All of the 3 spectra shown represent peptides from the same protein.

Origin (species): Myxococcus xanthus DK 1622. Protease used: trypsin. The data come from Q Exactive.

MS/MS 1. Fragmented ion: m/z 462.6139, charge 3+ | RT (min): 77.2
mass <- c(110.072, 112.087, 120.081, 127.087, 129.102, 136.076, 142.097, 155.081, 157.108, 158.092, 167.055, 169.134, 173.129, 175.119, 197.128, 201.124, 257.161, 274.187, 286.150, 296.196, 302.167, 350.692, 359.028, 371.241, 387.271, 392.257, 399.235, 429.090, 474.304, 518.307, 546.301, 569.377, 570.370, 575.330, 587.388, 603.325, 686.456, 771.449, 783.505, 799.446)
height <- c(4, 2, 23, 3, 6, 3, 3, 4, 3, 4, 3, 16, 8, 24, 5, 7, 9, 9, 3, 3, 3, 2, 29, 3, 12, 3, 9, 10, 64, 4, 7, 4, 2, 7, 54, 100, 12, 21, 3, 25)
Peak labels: 175.119 y(1) +R, 274.187 y(2) +V, 387.271 y(3) +I, 474.304 y(4) +S, 587.388 y(5) +L, 686.456 y(6) +V, 783.505 y(7) +P, 392.257 y(7)^2, 286.150 b(2) +RE, 399.235 b(3) +L, 546.301 b(4) +F, 603.325 b(5) +G, 302.167 b(5)^2, 350.692 b(6)^2 +P, 799.446 b(7) +V, 157.108 y(1)-H2O, 158.092 y(1)-NH3, 257.161 y(2)-NH3, 569.377 y(5)-H2O, 371.241 a(3), 518.307 a(4), 575.330 a(5), 771.449 a(7), 127.087 GP-CO internal, 155.081 GP internal, 169.134 PV-CO internal, 173.129 LS-CO internal, 197.128 PV internal, 201.124 LS internal, 112.087 Imm-R-NH3, 120.081 Imm-F
Top hit: RELFGPVLSIVR
Chance of being right: 99%

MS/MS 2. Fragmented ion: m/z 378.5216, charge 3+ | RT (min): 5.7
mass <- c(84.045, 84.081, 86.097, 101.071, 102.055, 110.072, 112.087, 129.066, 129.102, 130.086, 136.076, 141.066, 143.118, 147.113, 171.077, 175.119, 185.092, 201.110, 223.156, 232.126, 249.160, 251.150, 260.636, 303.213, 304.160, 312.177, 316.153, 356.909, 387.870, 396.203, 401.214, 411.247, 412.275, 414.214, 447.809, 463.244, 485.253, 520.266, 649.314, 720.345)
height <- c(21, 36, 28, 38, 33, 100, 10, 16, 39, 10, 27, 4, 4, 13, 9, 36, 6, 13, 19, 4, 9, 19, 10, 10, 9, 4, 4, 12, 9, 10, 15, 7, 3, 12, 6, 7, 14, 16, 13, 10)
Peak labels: 175.119 y(1) +R, 303.213 y(2) +K, 463.244 y(3) +C[Carbamidomethyl], 232.126 y(3)^2, 520.266 y(4) +G, 260.636 y(4)^2, 649.314 y(5) +E, 720.345 y(6) +A, 251.150 b(2) +HL, 414.214 b(3) +Y, 485.253 b(4) +A, 316.153 y(5)-H2O^2, 396.203 b(3)-H2O, 223.156 a(2), 84.045 Imm-E-H2O, 84.081 Imm-K-NH3, 86.097 Imm-L/I, 102.055 Imm-E, 110.072 Imm-H, 112.087 Imm-R-NH3, 136.076 Imm-Y
Top hit: HLYAEGC[Carbamidomethyl]KR
Chance of being right: 99%

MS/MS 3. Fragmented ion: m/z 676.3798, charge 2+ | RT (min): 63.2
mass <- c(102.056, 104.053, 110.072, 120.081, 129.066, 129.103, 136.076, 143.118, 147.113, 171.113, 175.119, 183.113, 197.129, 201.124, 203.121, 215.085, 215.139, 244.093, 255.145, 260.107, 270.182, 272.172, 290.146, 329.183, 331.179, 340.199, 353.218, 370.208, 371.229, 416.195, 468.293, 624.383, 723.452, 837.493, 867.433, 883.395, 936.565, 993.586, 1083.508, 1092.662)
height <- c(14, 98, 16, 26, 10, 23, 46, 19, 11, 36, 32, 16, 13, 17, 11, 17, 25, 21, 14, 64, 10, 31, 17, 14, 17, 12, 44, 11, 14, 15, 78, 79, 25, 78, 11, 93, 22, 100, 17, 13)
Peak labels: 175.119 y(1) +R, 272.172 y(2) +P, 468.293 y(4) +PV, 624.383 y(6) +GV, 723.452 y(7) +V, 837.493 y(8) +N, 936.565 y(9) +V, 993.586 y(10) +G, 1092.662 y(11) +V, 129.066 b(2) +AG, 260.107 b(3) +M, 416.195 b(5) +VG, 255.145 y(2)-NH3, 867.433 b(10)-NH3, 197.129 VP internal, 353.218 VGVP internal, 370.208 VGVN internal, 104.053 Imm-M
Top hit: AGMVGVNVGVPVPR
Chance of being right: 99%

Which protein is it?
Methylmalonate-semialdehyde dehydrogenase (mmsA, Q1DG19).

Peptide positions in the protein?
HLYAEGCKR (240-248), RELFGPVLSIVR (384-395), AGMVGVNVGVPVPR (434-447).

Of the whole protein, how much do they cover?
Coverage by residue: 35 of 494 (7%).